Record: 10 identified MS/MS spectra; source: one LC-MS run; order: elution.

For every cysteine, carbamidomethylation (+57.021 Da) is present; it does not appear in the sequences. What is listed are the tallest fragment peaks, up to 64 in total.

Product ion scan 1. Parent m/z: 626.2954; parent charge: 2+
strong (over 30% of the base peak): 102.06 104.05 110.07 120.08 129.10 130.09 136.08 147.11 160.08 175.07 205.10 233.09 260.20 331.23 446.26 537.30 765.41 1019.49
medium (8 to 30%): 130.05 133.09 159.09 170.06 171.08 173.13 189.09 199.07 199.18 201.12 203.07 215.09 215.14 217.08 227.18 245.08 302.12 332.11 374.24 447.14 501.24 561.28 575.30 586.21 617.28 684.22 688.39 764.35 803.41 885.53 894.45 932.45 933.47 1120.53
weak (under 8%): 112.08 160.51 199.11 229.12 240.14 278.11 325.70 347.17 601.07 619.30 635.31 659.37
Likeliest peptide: MTSEDLEN[Deamidated]ALK
Assignment confidence: firm, 99%
Peak assignments: 147.11 is y1 | 260.20 is y2 | 331.23 is y3 | 446.26 is y4 | 575.30 is y5 | 688.39 is y6 | 803.41 is y7 | 932.45 is y8 | 1019.49 is y9 | 1120.53 is y10 | 233.09 is b2 | 129.10 is y1-H2O | 130.09 is y1-NH3 | 501.24 is y9-H2O^2 | 215.09 is b2-H2O | 302.12 is b3-H2O | 205.10 is a2 | 617.28 is p-H2O^2 | 171.08 is internal TS-H2O | 189.09 is internal TS | 199.07 is internal SE-H2O | 201.12 is internal DL-CO | 217.08 is internal SE | 229.12 is internal DL | 245.08 is internal ED | 332.11 is internal SED | 102.06 is immonium E | 104.05 is immonium M

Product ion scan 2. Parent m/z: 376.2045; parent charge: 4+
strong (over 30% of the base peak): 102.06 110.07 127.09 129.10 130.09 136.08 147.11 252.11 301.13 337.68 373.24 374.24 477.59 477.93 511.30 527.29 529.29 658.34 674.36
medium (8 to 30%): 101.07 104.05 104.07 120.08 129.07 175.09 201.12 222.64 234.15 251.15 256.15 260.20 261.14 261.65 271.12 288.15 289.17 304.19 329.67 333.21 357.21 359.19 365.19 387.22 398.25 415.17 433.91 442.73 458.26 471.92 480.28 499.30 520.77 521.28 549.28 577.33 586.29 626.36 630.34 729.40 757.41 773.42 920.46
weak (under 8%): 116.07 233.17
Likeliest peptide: AMRIGAEVYHNLK
Assignment confidence: firm, 98%
Peak assignments: 147.11 is y1 | 260.20 is y2 | 374.24 is y3 | 511.30 is y4 | 256.15 is y4^2 | 674.36 is y5 | 337.68 is y5^2 | 773.42 is y6 | 387.22 is y6^2 | 433.91 is y11^3 | 477.59 is y12^3 | 359.19 is b3 | 529.29 is b5 | 365.19 is b7^2 | 129.10 is y1-H2O | 130.09 is y1-NH3 | 357.21 is y3-NH3 | 442.73 is y7-H2O^2 | 175.09 is a2 | 101.07 is internal GA-CO | 129.07 is internal GA | 252.11 is internal HN | 288.15 is internal MR | 301.13 is internal YH | 398.25 is internal RIGA | 415.17 is internal YHN | 458.26 is internal MRIG | 102.06 is immonium E | 104.05 is immonium M | 110.07 is immonium H | 136.08 is immonium Y | 477.93 is y12^3 M+1

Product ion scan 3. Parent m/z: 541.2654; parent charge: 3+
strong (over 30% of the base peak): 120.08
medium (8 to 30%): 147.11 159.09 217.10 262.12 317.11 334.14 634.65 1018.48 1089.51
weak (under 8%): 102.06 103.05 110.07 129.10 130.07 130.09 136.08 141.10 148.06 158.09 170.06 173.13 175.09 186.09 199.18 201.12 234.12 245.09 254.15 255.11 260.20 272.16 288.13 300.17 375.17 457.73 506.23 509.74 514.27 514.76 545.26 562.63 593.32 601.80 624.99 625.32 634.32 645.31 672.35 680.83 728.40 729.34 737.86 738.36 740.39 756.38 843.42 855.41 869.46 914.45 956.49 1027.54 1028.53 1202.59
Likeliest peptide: FNASIAYDRHLWE
Assignment confidence: firm, 99%
Peak assignments: 148.06 is y1 | 334.14 is y2 | 740.39 is y5 | 855.41 is y6 | 1018.48 is y7 | 509.74 is y7^2 | 1089.51 is y8 | 545.26 is y8^2 | 1202.59 is y9 | 601.80 is y9^2 | 645.31 is y10^2 | 680.83 is y11^2 | 262.12 is b2 | 737.86 is b12^2 | 245.09 is b2-NH3 | 729.34 is b12-NH3^2 | 234.12 is a2 | 158.09 is internal NA-CO | 173.13 is internal SI-CO | 186.09 is internal NA | 201.12 is internal SI | 300.17 is internal LW | 102.06 is immonium E | 110.07 is immonium H | 120.08 is immonium F | 136.08 is immonium Y | 159.09 is immonium W | 738.36 is b12^2 M+1

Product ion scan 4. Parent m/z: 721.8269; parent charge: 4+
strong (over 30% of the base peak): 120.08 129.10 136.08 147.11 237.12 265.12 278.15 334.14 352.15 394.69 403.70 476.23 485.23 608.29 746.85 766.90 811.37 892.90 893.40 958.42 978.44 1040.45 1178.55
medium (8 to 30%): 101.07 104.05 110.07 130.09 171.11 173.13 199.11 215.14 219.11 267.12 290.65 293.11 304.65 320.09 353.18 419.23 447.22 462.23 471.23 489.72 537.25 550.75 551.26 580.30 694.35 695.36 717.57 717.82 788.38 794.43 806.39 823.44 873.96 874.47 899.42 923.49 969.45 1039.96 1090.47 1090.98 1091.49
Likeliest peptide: HRDAGAPTYMYEFQYRPSFSSDMK
Assignment confidence: good, 90%
Peak assignments: 147.11 is y1 | 278.15 is y2 | 746.85 is y12^2 | 811.37 is y13^2 | 892.90 is y14^2 | 958.42 is y15^2 | 1039.96 is y16^2 | 537.25 is b5 | 608.29 is b6 | 304.65 is b6^2 | 806.39 is b8 | 403.70 is b8^2 | 969.45 is b9 | 485.23 is b9^2 | 550.75 is b10^2 | 129.10 is y1-H2O | 130.09 is y1-NH3 | 788.38 is b8-H2O | 394.69 is b8-H2O^2 | 476.23 is b9-H2O^2 | 580.30 is a6 | 717.57 is p-NH3^4 | 171.11 is internal PT-CO | 199.11 is internal PT | 237.12 is internal TY-CO | 265.12 is internal TY | 293.11 is internal YE | 101.07 is immonium Q | 104.05 is immonium M | 110.07 is immonium H | 120.08 is immonium F | 136.08 is immonium Y | 717.82 is p-NH3^4 M+1 | 893.40 is y14^2 M+1

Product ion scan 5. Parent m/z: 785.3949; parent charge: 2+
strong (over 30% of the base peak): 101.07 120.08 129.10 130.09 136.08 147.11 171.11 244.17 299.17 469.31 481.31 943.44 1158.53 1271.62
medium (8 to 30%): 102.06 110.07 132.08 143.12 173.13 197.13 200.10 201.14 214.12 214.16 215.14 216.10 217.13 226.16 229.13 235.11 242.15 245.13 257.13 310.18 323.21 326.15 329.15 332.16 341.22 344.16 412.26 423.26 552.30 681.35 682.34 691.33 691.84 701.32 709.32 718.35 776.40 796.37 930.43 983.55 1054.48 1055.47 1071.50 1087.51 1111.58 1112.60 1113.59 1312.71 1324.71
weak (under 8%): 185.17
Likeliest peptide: VAQLSQFDEELYK
Assignment confidence: firm, 99%
Peak assignments: 147.11 is y1 | 310.18 is y2 | 423.26 is y3 | 552.30 is y4 | 681.35 is y5 | 796.37 is y6 | 943.44 is y7 | 1071.50 is y8 | 1158.53 is y9 | 1271.62 is y10 | 171.11 is b2 | 299.17 is b3 | 412.26 is b4 | 129.10 is y1-H2O | 130.09 is y1-NH3 | 1054.48 is y8-NH3 | 691.33 is y11-H2O^2 | 143.12 is a2 | 776.40 is p-H2O^2 | 200.10 is internal AQ | 214.16 is internal QL-CO | 216.10 is internal SQ | 242.15 is internal QL | 101.07 is immonium Q | 102.06 is immonium E | 120.08 is immonium F | 136.08 is immonium Y | 691.84 is y11-H2O^2 M+1

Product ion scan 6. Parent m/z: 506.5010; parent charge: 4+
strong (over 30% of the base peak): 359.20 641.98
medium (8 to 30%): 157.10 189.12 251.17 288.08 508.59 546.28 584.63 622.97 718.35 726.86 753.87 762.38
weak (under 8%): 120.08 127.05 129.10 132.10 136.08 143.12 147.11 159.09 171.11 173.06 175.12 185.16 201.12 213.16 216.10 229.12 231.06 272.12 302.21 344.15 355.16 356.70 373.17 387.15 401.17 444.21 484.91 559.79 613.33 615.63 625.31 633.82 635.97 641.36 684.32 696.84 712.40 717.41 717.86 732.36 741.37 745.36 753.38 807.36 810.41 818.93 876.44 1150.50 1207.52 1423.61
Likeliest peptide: VGDDIAWMRFDSEGRLR
Assignment confidence: firm, 99%
Peak assignments: 175.12 is y1 | 251.17 is y4^2 | 359.20 is y6^2 | 633.82 is y10^2 | 726.86 is y11^2 | 484.91 is y11^3 | 762.38 is y12^2 | 508.59 is y12^3 | 818.93 is y13^2 | 546.28 is y13^3 | 876.44 is y14^2 | 584.63 is y14^3 | 622.97 is y15^3 | 641.98 is y16^3 | 157.10 is b2 | 272.12 is b3 | 387.15 is b4 | 559.79 is y9-NH3^2 | 625.31 is y10-NH3^2 | 717.86 is y11-H2O^2 | 718.35 is y11-NH3^2 | 753.38 is y12-H2O^2 | 753.87 is y12-NH3^2 | 810.41 is y13-NH3^2 | 129.10 is a2 | 173.06 is internal GD | 201.12 is internal DI-CO | 229.12 is internal DI | 231.06 is internal DD | 288.08 is internal GDD | 344.15 is internal DDI | 401.17 is internal GDDI | 120.08 is immonium F | 159.09 is immonium W

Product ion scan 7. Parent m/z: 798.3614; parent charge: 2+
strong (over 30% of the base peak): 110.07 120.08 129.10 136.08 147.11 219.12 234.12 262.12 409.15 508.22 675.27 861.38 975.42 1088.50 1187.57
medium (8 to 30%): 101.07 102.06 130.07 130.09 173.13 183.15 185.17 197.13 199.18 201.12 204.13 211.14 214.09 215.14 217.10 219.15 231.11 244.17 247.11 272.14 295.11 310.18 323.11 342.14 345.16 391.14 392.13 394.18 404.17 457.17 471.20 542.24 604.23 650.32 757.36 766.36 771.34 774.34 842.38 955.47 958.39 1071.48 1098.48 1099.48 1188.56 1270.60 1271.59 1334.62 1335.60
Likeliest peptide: NFM[Oxidation]VINSVAFDHAD
Assignment confidence: firm, 99%
Peak assignments: 342.14 is y3 | 457.17 is y4 | 604.23 is y5 | 675.27 is y6 | 774.34 is y7 | 861.38 is y8 | 975.42 is y9 | 1088.50 is y10 | 1187.57 is y11 | 262.12 is b2 | 409.15 is b3 | 508.22 is b4 | 958.39 is y9-NH3 | 1071.48 is y10-NH3 | 1270.60 is y12-CH4SO | 345.16 is b3-CH4SO | 391.14 is b3-H2O | 392.13 is b3-NH3 | 234.12 is a2 | 219.12 is internal M[Oxidation]V-CO | 247.11 is internal M[Oxidation]V | 295.11 is internal FM[Oxidation] | 394.18 is internal FM[Oxidation]V | 471.20 is internal AFDH | 110.07 is immonium H | 120.08 is immonium F

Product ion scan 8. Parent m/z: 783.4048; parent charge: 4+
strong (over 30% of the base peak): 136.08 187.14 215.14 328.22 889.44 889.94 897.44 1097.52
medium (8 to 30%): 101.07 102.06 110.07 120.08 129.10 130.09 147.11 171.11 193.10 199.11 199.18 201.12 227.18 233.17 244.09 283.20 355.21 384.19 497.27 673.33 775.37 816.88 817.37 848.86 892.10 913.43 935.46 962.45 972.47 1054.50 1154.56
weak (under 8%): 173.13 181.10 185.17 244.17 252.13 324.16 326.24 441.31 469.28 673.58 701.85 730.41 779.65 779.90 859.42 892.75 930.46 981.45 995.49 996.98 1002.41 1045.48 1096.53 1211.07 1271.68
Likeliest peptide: TLLLPTANISDVDPAHAQHYQDVLYHAK
Assignment confidence: good, 90%
Peak assignments: 147.11 is y1 | 355.21 is y3 | 889.44 is y15^2 | 1097.52 is y19^2 | 1211.07 is y21^2 | 897.44 is y24^3 | 215.14 is b2 | 328.22 is b3 | 441.31 is b4 | 129.10 is y1-H2O | 130.09 is y1-NH3 | 201.12 is y2-NH3 | 187.14 is a2 | 171.11 is internal PT-CO | 181.10 is internal PT-H2O | 199.11 is internal PT | 199.18 is internal LL-CO | 227.18 is internal LL | 244.09 is internal QD | 384.19 is internal PTAN | 497.27 is internal PTANI | 101.07 is immonium Q | 110.07 is immonium H | 136.08 is immonium Y | 889.94 is y15^2 M+1

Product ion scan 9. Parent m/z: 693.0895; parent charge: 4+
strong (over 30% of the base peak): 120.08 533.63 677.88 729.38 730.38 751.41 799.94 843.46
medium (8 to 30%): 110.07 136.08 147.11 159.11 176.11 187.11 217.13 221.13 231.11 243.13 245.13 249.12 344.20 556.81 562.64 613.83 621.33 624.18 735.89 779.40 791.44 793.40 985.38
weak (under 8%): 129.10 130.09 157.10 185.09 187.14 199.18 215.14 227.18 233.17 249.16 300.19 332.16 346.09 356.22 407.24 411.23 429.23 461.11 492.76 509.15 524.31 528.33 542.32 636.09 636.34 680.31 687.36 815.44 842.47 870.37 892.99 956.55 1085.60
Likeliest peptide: FTIYDDDDVSPFLEGLEERPQRK
Assignment confidence: firm, 99%
Peak assignments: 147.11 is y1 | 528.33 is y4 | 407.24 is y6^2 | 556.81 is y9^2 | 621.33 is y10^2 | 677.88 is y11^2 | 751.41 is y12^2 | 799.94 is y13^2 | 533.63 is y13^3 | 843.46 is y14^2 | 562.64 is y14^3 | 892.99 is y15^2 | 249.12 is b2 | 985.38 is b8 | 129.10 is y1-H2O | 130.09 is y1-NH3 | 231.11 is b2-H2O | 344.20 is b3-H2O | 221.13 is a2 | 157.10 is internal SP-CO | 159.11 is internal VS-CO | 185.09 is internal SP | 187.11 is internal VS | 187.14 is internal TI-CO | 215.14 is internal TI | 217.13 is internal PF-CO | 243.13 is internal LE | 245.13 is internal PF | 332.16 is internal SPF | 346.09 is internal DDD | 461.11 is internal DDDD | 509.15 is internal YDDD | 120.08 is immonium F | 136.08 is immonium Y

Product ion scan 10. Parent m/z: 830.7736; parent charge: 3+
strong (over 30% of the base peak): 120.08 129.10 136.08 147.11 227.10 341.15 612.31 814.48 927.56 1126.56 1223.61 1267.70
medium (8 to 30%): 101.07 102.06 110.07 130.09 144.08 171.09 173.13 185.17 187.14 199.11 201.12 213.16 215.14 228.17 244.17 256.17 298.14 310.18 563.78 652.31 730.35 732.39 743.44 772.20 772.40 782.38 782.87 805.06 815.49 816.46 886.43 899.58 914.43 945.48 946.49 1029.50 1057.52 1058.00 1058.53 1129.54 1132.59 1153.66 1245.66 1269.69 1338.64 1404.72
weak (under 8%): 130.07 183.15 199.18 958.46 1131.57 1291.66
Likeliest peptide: TLTSRLAALPENPPAIDWAYYK
Assignment confidence: firm, 99%
Peak assignments: 147.11 is y1 | 310.18 is y2 | 730.35 is y5 | 958.46 is y7 | 1029.50 is y8 | 1126.56 is y9 | 563.78 is y9^2 | 1223.61 is y10 | 612.31 is y10^2 | 782.38 is y13^2 | 215.14 is b2 | 743.44 is b7 | 814.48 is b8 | 927.56 is b9 | 1153.66 is b11 | 1267.70 is b12 | 129.10 is y1-H2O | 130.09 is y1-NH3 | 187.14 is a2 | 1245.66 is p^2 | 199.11 is internal PE-CO | 227.10 is internal PE | 256.17 is internal LAA | 341.15 is internal PEN | 102.06 is immonium E | 136.08 is immonium Y

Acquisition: The sample derives from Homo sapiens. Experimental condition: method: Q Exactive, LC-MS/MS. Dissociation method: HCD.